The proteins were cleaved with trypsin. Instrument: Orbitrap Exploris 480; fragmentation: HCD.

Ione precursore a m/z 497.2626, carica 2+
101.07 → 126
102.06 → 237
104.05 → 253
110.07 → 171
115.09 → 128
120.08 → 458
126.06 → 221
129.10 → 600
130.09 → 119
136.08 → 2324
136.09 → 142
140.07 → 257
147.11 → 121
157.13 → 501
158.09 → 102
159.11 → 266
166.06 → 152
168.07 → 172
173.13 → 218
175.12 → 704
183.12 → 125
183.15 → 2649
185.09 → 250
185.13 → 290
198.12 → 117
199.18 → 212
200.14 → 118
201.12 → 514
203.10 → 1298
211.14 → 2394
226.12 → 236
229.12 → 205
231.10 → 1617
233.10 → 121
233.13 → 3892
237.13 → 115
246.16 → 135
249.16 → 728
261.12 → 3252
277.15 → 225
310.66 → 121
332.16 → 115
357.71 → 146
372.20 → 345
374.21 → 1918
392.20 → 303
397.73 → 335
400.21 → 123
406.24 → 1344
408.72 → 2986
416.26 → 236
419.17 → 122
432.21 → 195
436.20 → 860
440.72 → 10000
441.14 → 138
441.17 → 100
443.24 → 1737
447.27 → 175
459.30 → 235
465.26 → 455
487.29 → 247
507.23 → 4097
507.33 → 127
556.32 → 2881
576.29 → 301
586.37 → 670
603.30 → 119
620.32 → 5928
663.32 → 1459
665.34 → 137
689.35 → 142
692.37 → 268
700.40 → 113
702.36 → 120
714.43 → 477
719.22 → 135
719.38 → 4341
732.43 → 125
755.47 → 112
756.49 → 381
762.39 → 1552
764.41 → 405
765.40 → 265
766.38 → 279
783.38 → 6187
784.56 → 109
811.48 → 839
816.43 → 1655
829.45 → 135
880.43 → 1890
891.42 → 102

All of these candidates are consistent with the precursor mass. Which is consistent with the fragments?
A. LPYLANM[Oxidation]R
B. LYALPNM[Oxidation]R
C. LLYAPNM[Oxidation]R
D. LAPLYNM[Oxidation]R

Result: A, LPYLANM[Oxidation]R. Ion types: b and y; matched: 12 for A, 5 for B, 4 for C and 5 for D.

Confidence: 99%
Peak identities: 440.72 [y7++], 783.38 [y6], 620.32 [y5], 719.38 [y6-CH4SO], 507.23 [y4], 233.13 [int. PY-CO], 261.12 [int. PY], 408.72 [y7-CH4SO++], 556.32 [y5-CH4SO], 183.15 [a2], 211.14 [b2], 136.08 [Y immonium], 374.21 [b3], 880.43 [y7], 443.24 [y4-CH4SO], 816.43 [y7-CH4SO], 436.20 [y3], 249.16 [int. YL-CO], 175.12 [y1], 157.13 [int. LA-CO], 465.26 [prec-CH4SO++], 372.20 [y3-CH4SO], 392.20 [y6++], 185.13 [int. LA], 104.05 [M immonium], 487.29 [b4], 459.30 [a4], 277.15 [int. YL], 432.21 [y7-NH3++], 419.17 [y3-NH3], 310.66 [y5++], 158.09 [y1-NH3]